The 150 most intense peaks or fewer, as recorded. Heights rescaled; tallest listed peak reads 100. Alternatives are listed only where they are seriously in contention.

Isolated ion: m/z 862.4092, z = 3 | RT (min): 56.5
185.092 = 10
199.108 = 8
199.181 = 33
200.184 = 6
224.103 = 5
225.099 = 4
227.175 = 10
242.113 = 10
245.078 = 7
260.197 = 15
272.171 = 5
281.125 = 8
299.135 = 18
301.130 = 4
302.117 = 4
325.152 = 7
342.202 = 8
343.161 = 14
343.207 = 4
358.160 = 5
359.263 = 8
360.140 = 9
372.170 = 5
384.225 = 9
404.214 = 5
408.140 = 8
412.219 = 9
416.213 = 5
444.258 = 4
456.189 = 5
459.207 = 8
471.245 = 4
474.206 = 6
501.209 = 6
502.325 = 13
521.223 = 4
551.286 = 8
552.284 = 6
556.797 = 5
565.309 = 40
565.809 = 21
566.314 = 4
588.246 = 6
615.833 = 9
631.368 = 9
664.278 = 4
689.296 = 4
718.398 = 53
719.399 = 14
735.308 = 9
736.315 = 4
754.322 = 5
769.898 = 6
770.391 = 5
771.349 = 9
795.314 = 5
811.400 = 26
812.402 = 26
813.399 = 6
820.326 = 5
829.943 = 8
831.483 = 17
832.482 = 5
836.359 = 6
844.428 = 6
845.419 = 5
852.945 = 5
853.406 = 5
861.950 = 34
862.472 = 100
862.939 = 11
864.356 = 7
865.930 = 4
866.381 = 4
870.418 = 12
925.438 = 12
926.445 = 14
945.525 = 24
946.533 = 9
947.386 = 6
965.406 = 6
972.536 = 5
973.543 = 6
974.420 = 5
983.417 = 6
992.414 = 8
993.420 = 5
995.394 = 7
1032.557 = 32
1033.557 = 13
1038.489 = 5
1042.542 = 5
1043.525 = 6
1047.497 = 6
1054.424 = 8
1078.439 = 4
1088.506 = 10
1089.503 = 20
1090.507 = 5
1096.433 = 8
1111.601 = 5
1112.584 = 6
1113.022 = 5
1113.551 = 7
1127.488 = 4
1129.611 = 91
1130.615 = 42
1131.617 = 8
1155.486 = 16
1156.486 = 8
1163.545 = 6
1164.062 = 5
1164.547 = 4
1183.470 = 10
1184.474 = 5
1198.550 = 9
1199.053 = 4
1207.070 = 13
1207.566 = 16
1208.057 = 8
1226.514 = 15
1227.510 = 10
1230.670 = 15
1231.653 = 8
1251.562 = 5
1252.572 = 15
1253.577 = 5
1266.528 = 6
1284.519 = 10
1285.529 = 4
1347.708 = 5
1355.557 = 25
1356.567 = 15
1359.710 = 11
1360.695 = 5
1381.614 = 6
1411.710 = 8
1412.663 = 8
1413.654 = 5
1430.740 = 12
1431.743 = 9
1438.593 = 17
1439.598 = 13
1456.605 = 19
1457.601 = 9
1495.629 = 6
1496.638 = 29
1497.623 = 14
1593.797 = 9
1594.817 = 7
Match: ATSTMEFSHYAETPSNISEE(+14.02)VIK
Certainty: fairly high
PTMs: methylation on E20
Monoisotopic mass: 2584.2003 Da
Intensity explained: 50%
Cleavages seen: 18 of 22
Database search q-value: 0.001
Neutral mass: 2584.206 Da
Stretches of unproven order: A1-T2, E6-S8, I22-K23
Marked peaks:
mz,ion
185.092,internal PS
199.108,internal TP
225.099,internal SH
242.113,b3-18
260.197,y2
281.125,internal PSN-18
299.135,internal PSN
301.130,internal HY
343.161,b4-18
359.263,y3
360.140,internal SEE(+14.02)
372.170,internal FSH
412.219,internal PSNI
459.207,internal SEE(+14.02)V
474.206,b5-18
501.209,internal EFSH
502.325,y4
556.797,y10-17^2
565.309,y10^2
565.809,y10^2 iso1
566.314,y10^2 iso2
615.833,y11^2
631.368,y5
718.398,y6
719.399,y6 iso1
831.483,y7
832.482,y7 iso1
865.930,y15^2
945.525,y8
946.533,y8 iso1
992.414,b9
993.420,b9 iso1
1032.557,y9
1033.557,y9 iso1
1047.497,y18^2
1111.601,y10-18
1112.584,y10-17
1113.022,y19^2
1127.488,a10
1129.611,y10
1130.615,y10 iso1
1131.617,y10 iso2
1155.486,b10
1156.486,b10 iso1
1163.545,y20^2
1198.550,y21-17^2
1199.053,y21-17^2 iso1
1207.070,y21^2
1207.566,y21^2 iso1
1226.514,b11
1227.510,b11 iso1
1355.557,b12
1356.567,b12 iso1
1359.710,y12
1430.740,y13
1431.743,y13 iso1
1438.593,b13-18
1439.598,b13-18 iso1
1456.605,b13
1457.601,b13 iso1
1593.797,y14

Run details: Sample: Maribacter sp. MAR_2009_72. Proteins were proteolysed with trypsin. Fragmentation was carried out by HCD, with Q Exactive HF as the instrument.